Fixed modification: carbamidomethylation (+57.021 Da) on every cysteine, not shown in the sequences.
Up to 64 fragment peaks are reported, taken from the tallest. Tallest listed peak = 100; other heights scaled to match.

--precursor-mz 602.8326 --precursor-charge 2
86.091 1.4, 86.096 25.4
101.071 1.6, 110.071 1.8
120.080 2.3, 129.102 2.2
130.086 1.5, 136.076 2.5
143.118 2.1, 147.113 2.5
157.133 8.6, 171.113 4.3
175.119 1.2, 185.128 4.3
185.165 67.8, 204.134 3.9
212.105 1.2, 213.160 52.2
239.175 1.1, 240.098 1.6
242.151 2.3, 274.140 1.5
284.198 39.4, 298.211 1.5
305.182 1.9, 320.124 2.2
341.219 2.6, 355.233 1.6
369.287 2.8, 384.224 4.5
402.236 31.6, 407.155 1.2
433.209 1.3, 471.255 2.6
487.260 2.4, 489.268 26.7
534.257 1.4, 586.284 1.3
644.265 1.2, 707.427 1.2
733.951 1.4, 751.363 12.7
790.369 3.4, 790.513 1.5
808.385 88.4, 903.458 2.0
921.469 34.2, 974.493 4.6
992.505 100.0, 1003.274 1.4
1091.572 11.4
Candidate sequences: {"IVALGFDSPTGK": 0.99}
Formula: C55H89N13O17; Mass error: +0.6 ppm; Share of listed intensity explained: 95%; Bond coverage: 10 of 11; Protein: Transmembrane protein (TGME49_312150, A0A125YW17); Residues the ladder does not order: F6-D7
Fragment matches:
992.51  y10+
808.39  y8+
185.17  a2+
213.16  b2+
284.20  b3+
921.47  y9+
402.24  y4+
489.27  y5+
86.10  L/I immonium
751.36  y7+
1091.57  y11+
157.13  internal AL-CO
974.49  y10-H2O+
384.22  y4-H2O+
185.13  internal AL
171.11  internal VA
204.13  y2+
790.37  y8-H2O+
471.26  y5-H2O+
341.22  internal VALG
147.11  y1+
242.15  internal ALG
120.08  F immonium
129.10  y1-H2O+
320.12  internal GFD
143.12  internal VA-CO
903.46  y9-H2O+
305.18  y3+
130.09  y1-NH3+
586.28  y6-H2O+
433.21  internal LGFD
407.16  internal GFDS

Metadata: The sample was prepared from Toxoplasma gondii ME49. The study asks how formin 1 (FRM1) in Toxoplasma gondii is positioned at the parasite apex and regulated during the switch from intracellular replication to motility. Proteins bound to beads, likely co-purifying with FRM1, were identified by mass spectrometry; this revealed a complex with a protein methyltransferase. The sample: strain: ME49; extract: in-gel tryptic digest. For digestion, trypsin was used. For these measurements the instrument was Orbitrap Eclipse.